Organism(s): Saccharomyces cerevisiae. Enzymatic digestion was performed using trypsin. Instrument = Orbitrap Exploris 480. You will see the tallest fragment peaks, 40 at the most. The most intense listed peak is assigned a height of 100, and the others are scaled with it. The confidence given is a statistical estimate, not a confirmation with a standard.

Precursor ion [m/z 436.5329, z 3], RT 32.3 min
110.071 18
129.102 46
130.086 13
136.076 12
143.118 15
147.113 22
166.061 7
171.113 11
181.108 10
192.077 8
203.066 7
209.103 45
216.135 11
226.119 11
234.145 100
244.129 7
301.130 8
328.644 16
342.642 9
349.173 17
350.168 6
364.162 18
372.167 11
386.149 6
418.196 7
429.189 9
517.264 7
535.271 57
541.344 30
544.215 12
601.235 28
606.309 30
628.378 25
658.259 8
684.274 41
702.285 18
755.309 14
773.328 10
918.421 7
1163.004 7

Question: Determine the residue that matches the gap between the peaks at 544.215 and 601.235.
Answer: A gap of 57.020 fits glycine (G), residue mass 57.021.

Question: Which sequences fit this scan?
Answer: AHYGDGTAVSDSK, 0.99

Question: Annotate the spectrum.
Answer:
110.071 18 imm H
129.102 46 y1-H2O
130.086 13 y1-NH3
136.076 12 imm Y
143.118 15 int AV-CO
147.113 22 y1
166.061 7 ?
171.113 11 int AV
181.108 10 a2
192.077 8 ?
203.066 7 int SD
209.103 45 b2
216.135 11 y2-H2O
226.119 11 ?
234.145 100 y2
244.129 7 ?
301.130 8 int HY
328.644 16 ?
342.642 9 b7-H2O++
349.173 17 y3
350.168 6 ?
364.162 18 ?
372.167 11 b3
386.149 6 ?
418.196 7 y4-H2O
429.189 9 b4
517.264 7 y5-H2O
535.271 57 y5
541.344 30 ?
544.215 12 b5
601.235 28 b6
606.309 30 y6
628.378 25 ?
658.259 8 ?
684.274 41 b7-H2O
702.285 18 b7
755.309 14 b8-H2O
773.328 10 b8
918.421 7 y10-H2O
1163.004 7 ?

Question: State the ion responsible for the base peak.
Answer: The signal at m/z 234.145 corresponds to y2, namely the last 2 residues (SK), charge 1+.